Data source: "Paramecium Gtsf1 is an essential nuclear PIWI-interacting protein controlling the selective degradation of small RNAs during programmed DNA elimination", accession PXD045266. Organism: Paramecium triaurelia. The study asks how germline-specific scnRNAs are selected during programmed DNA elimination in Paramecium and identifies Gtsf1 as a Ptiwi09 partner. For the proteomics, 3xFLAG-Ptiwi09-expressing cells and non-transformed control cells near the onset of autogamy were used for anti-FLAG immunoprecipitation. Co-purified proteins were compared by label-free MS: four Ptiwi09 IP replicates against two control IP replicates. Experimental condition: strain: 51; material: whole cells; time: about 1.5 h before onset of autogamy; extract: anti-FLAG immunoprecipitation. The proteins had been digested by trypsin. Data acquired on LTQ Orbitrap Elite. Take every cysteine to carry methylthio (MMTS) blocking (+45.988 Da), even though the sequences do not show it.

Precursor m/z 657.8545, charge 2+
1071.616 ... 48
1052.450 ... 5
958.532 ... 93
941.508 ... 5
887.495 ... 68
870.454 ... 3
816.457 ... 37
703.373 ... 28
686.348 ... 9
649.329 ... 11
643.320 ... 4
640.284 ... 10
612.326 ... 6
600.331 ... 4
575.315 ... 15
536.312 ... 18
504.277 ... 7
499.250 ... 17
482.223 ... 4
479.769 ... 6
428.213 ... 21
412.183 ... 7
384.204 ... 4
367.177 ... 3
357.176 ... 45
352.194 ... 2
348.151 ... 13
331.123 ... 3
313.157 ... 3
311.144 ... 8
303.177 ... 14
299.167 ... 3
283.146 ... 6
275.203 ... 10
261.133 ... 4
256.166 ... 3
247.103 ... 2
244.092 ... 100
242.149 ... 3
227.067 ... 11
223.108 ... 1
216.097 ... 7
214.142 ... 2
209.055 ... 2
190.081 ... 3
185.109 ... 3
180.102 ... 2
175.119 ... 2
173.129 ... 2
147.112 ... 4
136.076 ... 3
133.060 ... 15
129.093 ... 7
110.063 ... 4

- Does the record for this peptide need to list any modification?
  Modifications to report: none.

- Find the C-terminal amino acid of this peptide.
  K = lysine.

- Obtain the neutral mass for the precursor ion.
  Result 1313.694 Da; calc: (m/z − 1.00728) × 2.

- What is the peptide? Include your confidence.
  * DQLAAIQANDKK	99%

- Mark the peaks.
  y1 147.112; a2 216.097; b2-NH3 227.067; internal QL 242.149; b2 244.092; internal LAA 256.166; y6++ 352.194; b3 357.176; b4 428.213; y9++ 479.769; b5-NH3 482.223; b5 499.250; y4 504.277; y10++ 536.312; y5 575.315; y6-NH3 686.348; y6 703.373; y7 816.457; y8 887.495; y9-NH3 941.508; y9 958.532; y10 1071.616

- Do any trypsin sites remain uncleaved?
  1 missed: after K11.

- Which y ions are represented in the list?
  y1, y4, y5, y6, y7, y8, y9 and y10.